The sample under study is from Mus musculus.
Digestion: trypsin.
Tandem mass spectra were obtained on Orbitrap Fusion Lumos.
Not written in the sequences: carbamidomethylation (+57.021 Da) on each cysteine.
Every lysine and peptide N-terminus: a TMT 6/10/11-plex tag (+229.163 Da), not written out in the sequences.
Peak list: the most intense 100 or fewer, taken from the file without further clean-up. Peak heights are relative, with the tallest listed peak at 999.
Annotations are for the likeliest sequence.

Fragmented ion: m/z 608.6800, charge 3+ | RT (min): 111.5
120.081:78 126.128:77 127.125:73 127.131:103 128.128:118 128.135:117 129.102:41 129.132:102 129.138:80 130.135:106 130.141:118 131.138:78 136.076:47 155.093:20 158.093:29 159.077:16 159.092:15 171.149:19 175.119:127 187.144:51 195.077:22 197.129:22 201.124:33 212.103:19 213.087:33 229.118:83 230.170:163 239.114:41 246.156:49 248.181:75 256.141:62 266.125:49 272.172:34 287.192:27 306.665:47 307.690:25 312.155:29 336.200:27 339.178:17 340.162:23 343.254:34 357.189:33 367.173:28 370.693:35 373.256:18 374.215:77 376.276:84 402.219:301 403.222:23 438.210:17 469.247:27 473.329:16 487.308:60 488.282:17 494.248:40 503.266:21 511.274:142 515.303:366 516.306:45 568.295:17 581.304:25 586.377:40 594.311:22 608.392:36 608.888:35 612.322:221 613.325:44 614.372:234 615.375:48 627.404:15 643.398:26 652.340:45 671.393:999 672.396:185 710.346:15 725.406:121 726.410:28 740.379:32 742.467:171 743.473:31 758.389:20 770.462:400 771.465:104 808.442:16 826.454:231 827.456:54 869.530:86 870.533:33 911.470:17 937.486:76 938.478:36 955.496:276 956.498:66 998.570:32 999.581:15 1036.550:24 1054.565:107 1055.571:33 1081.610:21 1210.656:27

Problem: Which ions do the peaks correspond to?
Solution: 175.12 -> y1; 246.16 -> y2; 374.22 -> y3; 511.27 -> y4; 256.14 -> y4 2+; 612.32 -> y5; 306.67 -> y5 2+; 725.41 -> y6; 826.45 -> y7; 955.50 -> y8; 1054.57 -> y9; 1210.66 -> y11; 287.19 -> b1; 402.22 -> b2; 515.30 -> b3; 614.37 -> b4; 671.39 -> b5; 770.46 -> b6; 869.53 -> b7; 998.57 -> b8; 158.09 -> y1-NH3; 357.19 -> y3-NH3; 494.25 -> y4-NH3; 594.31 -> y5-H2O; 808.44 -> y7-H2O; 937.49 -> y8-H2O; 938.48 -> y8-NH3; 469.25 -> y8-H2O 2+; 1036.55 -> y9-H2O; 1081.61 -> b9-H2O; 487.31 -> a3; 586.38 -> a4; 643.40 -> a5; 742.47 -> a6; 201.12 -> internal-DL-CO; 229.12 -> internal-DL; 239.11 -> internal-TH; 266.13 -> internal-HQ; 367.17 -> internal-THQ; 438.21 -> internal-THQA; 230.17 -> tag ion; 126.13 -> reporter; 127.13 -> reporter; 127.13 -> reporter; 128.13 -> reporter; 128.14 -> reporter; 129.13 -> reporter; 129.14 -> reporter; 130.14 -> reporter; 130.14 -> reporter; 131.14 -> reporter; 403.22 -> b2 isotope; 516.31 -> b3 isotope; 613.33 -> y5 isotope; 615.38 -> b4 isotope; 672.40 -> b5 isotope; 726.41 -> y6 isotope; 743.47 -> a6 isotope; 771.47 -> b6 isotope; 827.46 -> y7 isotope; 870.53 -> b7 isotope; 956.50 -> y8 isotope; 999.58 -> b8 isotope; 1055.57 -> y9 isotope

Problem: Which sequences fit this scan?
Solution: GDLVGVVETLTHQAR
Est. probability: 99%

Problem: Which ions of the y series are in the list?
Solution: y1, y2, y3, y4, y5, y6, y7, y8, y9 and y11.

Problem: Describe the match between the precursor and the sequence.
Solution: The theoretical value, m/z 608.6774, yields a relative error of +4.3 ppm.